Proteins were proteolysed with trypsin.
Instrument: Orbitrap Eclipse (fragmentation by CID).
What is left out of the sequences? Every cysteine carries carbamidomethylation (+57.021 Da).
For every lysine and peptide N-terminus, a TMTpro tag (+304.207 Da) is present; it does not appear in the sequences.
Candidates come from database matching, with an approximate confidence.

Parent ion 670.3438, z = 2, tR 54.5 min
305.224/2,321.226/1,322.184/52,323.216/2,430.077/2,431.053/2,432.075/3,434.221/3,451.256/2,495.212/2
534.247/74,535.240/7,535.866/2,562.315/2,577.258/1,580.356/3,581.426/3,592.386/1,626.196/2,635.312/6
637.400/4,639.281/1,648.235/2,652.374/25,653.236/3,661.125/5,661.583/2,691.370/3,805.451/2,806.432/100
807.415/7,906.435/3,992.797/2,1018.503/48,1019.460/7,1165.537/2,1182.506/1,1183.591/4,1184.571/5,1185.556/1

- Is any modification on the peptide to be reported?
  None.

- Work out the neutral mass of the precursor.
  Using (m/z − 1.00728) × 2, the mass is 1338.673 Da.

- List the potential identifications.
  ESAVDPDFR
Confidence: probable, 90%

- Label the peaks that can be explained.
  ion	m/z
y2+	322.184
y4+	534.247
b4+	691.370
b5+	806.432
y8+	906.435
b7+	1018.503
b8+	1165.537